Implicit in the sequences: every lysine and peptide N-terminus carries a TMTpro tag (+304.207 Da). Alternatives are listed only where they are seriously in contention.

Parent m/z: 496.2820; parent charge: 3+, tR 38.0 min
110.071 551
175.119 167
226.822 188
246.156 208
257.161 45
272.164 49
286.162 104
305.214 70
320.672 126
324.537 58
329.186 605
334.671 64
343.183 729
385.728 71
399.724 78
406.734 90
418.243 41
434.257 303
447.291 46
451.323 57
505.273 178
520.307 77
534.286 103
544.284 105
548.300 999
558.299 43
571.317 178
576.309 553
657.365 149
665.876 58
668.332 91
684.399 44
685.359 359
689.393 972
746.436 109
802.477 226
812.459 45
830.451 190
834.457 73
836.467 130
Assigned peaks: 175.119 y1 +R, 418.243 y4 +GSV, 505.273 y5 +S, 576.309 y6 +A, 689.393 y7 +I, 802.477 y8 +I, 434.257 b1 +E, 548.300 b2 +N, 685.359 b3 +H, 343.183 b3^2+, 399.724 b4^2+ +I, 257.161 y2-17, 558.299 y6-18, 668.332 b3-17, 334.671 b3-17^2+, 520.307 a2, 657.365 a3, 110.071 Imm-H, 305.214 cleaved tag
Best candidate: ENHIIASGSVR
P(correct): 0.99
PTMs: only the fixed ones
Calculated mass: 1485.8224 Da
Precursor neutral mass: 1485.824 Da
Stretches of unproven order: G8-V10

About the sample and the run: Digestion enzyme: trypsin. Instrument used: Orbitrap Fusion Lumos.